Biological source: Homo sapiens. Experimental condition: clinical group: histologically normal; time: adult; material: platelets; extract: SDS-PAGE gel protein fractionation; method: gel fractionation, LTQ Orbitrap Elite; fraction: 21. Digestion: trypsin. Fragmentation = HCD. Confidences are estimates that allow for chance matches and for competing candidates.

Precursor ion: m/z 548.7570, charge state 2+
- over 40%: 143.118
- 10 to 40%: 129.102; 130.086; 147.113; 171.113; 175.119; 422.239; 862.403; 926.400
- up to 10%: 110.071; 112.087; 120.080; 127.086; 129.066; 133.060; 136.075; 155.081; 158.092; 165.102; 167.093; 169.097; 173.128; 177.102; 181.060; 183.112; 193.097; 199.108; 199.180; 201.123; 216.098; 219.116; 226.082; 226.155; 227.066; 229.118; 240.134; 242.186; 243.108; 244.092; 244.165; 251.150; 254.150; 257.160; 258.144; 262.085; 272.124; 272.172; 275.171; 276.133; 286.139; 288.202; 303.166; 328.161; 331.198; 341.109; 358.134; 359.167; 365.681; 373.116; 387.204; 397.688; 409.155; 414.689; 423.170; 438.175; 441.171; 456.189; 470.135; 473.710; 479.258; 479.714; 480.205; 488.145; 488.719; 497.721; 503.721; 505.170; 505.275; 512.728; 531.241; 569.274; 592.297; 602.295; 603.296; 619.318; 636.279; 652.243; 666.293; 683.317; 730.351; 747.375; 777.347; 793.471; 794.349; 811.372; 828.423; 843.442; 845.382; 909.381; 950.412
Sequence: GIDQNM(ox)FQK - 0.99
Mods: oxidation on M6; Matched intensity: 66%; Residues the ladder does not order: G1-I2
What each peak is: 120.08 [F immonium], 129.10 [y1-H2O+], 130.09 [y1-NH3+], 143.12 [a2+], 147.11 [y1+], 171.11 [b2+], 201.12 [ID-CO internal], 216.10 [DQ-CO internal], 229.12 [ID internal], 243.11 [QN internal], 244.09 [DQ internal], 257.16 [y2-H2O+], 258.14 [a3+], 262.09 [NM(ox) internal], 275.17 [y2+], 276.13 [FQ internal], 286.14 [b3+], 358.13 [DQN internal], 409.16 [NM(ox)F internal], 422.24 [y3+], 423.17 [M(ox)FQ internal], 505.17 [DQNM(ox) internal], 505.28 [y4-CH4SO+], 569.27 [y4+], 619.32 [y5-CH4SO+], 666.29 [y5-NH3+], 683.32 [y5+], 747.38 [y6-CH4SO+], 794.35 [y6-NH3+], 811.37 [y6+], 862.40 [y7-CH4SO+], 909.38 [y7-NH3+], 926.40 [y7+]